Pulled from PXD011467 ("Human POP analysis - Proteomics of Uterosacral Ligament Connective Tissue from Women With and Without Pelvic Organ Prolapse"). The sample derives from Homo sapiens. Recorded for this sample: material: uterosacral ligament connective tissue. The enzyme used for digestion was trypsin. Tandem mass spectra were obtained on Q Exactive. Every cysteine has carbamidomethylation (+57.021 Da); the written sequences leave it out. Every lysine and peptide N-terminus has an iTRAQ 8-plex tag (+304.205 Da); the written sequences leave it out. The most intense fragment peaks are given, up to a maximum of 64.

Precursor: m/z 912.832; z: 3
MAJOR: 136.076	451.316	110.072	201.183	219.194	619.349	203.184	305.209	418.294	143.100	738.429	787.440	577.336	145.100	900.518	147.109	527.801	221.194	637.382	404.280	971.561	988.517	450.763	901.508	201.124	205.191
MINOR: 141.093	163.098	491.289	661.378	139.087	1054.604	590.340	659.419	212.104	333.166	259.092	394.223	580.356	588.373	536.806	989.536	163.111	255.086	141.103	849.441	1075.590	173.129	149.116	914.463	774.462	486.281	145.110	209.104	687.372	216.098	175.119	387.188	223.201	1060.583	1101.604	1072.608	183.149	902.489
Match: WQPAIATVDSYVISYTGEK 0.90
Protein: Tenascin (TNC, P24821) | Residues: 1819-1837 | Precursor neutral mass: 2735.474 Da | Residues whose order the peaks leave open: P3-A4, V8-V12, S14-Y15
Identified fragments: Imm-Y 136.076, whole tag 305.209, internal-ATVD 387.188, y1 451.316, b1 491.289, y2 580.356, b2 619.349, y3 637.382, y4 738.429, b4 787.440, b5 900.518, b6 971.561, y6 988.517, b7-18 1054.604, b7 1072.608, y7 1101.604